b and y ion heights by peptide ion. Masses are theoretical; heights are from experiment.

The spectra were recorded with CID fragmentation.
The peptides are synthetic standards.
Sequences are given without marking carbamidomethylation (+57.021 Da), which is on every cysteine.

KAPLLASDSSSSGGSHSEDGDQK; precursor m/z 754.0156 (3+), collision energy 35
[
275.171  16 = y2
297.192  1 = b3
390.198  1 = y3
398.732  1 = b8^2+
410.276  2 = b4
447.220  16 = y4
458.194  3 = y8^2+
501.710  2 = y9^2+
523.360  8 = b5
558.731  3 = y11^2+
562.247  8 = y5
594.397  8 = b6
601.307  2 = b13^2+
602.247  4 = y12^2+
645.763  5 = y13^2+
673.333  4 = b15^2+
681.429  16 = b7
689.279  5 = y14^2+
691.289  5 = y6
732.795  19 = y15^2+
741.863  19 = b16^2+
778.321  14 = y7
785.379  4 = b17^2+
790.309  9 = y16^2+
796.456  8 = b8
833.825  23 = y17^2+
849.900  6 = b18^2+
869.343  52 = y18^2+
883.488  2 = b9
907.414  30 = b19^2+
915.380  7 = y8
925.885  49 = y19^2+
935.924  4 = b20^2+
970.520  3 = b10
982.427  12 = y20^2+
993.438  90 = b21^2+
1002.412  4 = y9
1030.954  100 = y21^2+
1057.552  17 = b11
1059.434  5 = y10
1066.472  36 = y22^2+
1116.455  4 = y11
1144.584  3 = b12
1201.606  2 = b13
1203.487  3 = y12
1290.519  2 = y13
1345.659  2 = b15
1464.583  3 = y15
]

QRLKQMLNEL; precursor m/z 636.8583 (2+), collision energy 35
[
261.145  6 = y2
375.187  8 = y3
393.226  2 = b6^2+
398.251  6 = b3
449.768  6 = b7^2+
488.271  11 = y4
506.790  13 = b8^2+
526.346  9 = b4
571.311  100 = b9^2+
572.829  8 = y9^2+
619.312  85 = y5
654.405  4 = b5
747.371  2 = y6
785.445  8 = b6
898.529  13 = b7
1012.572  8 = b8
]

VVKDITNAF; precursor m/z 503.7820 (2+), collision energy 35
[
166.086  37 = y1
199.144  32 = b2
237.123  20 = y2
278.179  4 = b5^2+
327.239  7 = b3
351.166  9 = y3
385.724  14 = b7^2+
404.714  5 = y7^2+
421.243  49 = b8^2+
442.266  14 = b4
452.214  45 = y4
454.248  6 = y8^2+
555.350  49 = b5
565.298  6 = y5
656.398  23 = b6
680.325  13 = y6
770.441  25 = b7
808.420  100 = y7
841.478  89 = b8
907.488  4 = y8
]

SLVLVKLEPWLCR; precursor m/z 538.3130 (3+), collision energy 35
[
201.123  11 = b2
300.192  7 = b3
366.187  21 = y5^2+
413.276  3 = b4
441.787  4 = b8^2+
448.234  3 = y3
512.344  3 = b5
551.297  4 = y8^2+
583.353  2 = b10^2+
600.832  18 = y9^2+
640.439  2 = b6
657.374  46 = y10^2+
706.908  100 = y11^2+
731.366  5 = y5
882.566  7 = b8
]

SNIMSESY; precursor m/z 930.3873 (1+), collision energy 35
[
269.113  2 = y2
315.166  14 = b3
398.156  2 = y3
446.207  19 = b4
485.188  11 = y4
533.239  18 = b5
616.228  25 = y5
662.281  65 = b6
729.312  16 = y6
749.313  100 = b7
]

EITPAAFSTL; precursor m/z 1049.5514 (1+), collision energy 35
[
467.250  2 = y4
512.271  6 = b5
538.287  6 = y5
583.309  22 = b6
609.324  1 = y6
706.377  100 = y7
730.377  43 = b7
807.425  54 = y8
817.409  22 = b8
918.457  50 = b9
]

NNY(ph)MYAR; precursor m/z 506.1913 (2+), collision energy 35
[
175.119  15 = y1
229.093  28 = b2
246.156  30 = y2
392.148  3 = y5^2+
409.219  37 = y3
449.170  52 = y6^2+
472.123  31 = b3
540.260  56 = y4
603.163  11 = b4
766.227  11 = b5
783.290  100 = y5
837.264  8 = b6
897.332  6 = y6
]

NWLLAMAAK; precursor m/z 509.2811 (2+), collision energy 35
[
218.150  1 = y2
289.187  3 = y3
301.130  37 = b2
414.214  29 = b3
420.228  6 = y4
452.260  8 = y8^2+
491.265  25 = y5
527.298  6 = b4
598.335  3 = b5
604.349  43 = y6
717.433  100 = y7
729.375  1 = b6
800.412  1 = b7
871.449  2 = b8
]

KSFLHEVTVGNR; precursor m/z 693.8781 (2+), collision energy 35
[
216.134  2 = b2
289.162  2 = y2
346.183  12 = y3
363.203  2 = b3
445.252  12 = y4
456.238  28 = y8^2+
471.756  1 = b8^2+
476.287  13 = b4
512.780  5 = y9^2+
521.290  1 = b9^2+
546.299  38 = y5
549.801  4 = b10^2+
586.315  15 = y10^2+
606.822  2 = b11^2+
613.346  25 = b5
629.831  88 = y11^2+
645.368  51 = y6
742.388  17 = b6
774.410  66 = y7
841.457  16 = b7
911.469  100 = y8
942.504  9 = b8
1024.553  25 = y9
1041.573  12 = b9
1098.594  6 = b10
1171.622  11 = y10
1212.637  5 = b11
1258.654  10 = y11
]

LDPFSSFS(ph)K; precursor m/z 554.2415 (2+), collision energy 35
[
229.118  10 = b2
391.660  16 = y6^2+
440.186  100 = y7^2+
461.180  1 = y3
473.239  1 = b4
497.700  4 = y8^2+
635.244  2 = y5
782.312  2 = y6
879.365  28 = y7
]

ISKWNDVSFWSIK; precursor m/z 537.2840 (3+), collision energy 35
[
201.123  6 = b2
258.152  1 = b4^2+
260.197  6 = y2
315.174  2 = b5^2+
329.218  2 = b3
340.692  12 = y5^2+
347.229  11 = y3
372.687  11 = b6^2+
384.208  20 = y6^2+
422.222  40 = b7^2+
433.742  20 = y7^2+
465.738  18 = b8^2+
491.256  3 = y8^2+
515.298  16 = b4
533.308  3 = y4
548.277  1 = y9^2+
629.341  11 = b5
632.311  9 = b10^2+
675.828  4 = b11^2+
680.377  50 = y5
705.364  34 = y11^2+
732.370  5 = b12^2+
744.367  22 = b6
748.880  32 = y12^2+
767.409  100 = y6
843.436  19 = b7
866.477  7 = y7
930.468  4 = b8
981.504  2 = y8
]

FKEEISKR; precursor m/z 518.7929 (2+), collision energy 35
[
175.119  9 = y1
267.632  1 = b4^2+
276.171  29 = b2
303.214  2 = y2
324.174  1 = b5^2+
381.211  1 = y6^2+
390.246  20 = y3
405.213  14 = b3
445.259  28 = y7^2+
503.330  25 = y4
632.373  28 = y5
647.340  6 = b5
734.372  7 = b6
761.415  100 = y6
862.467  5 = b7
889.510  3 = y7
]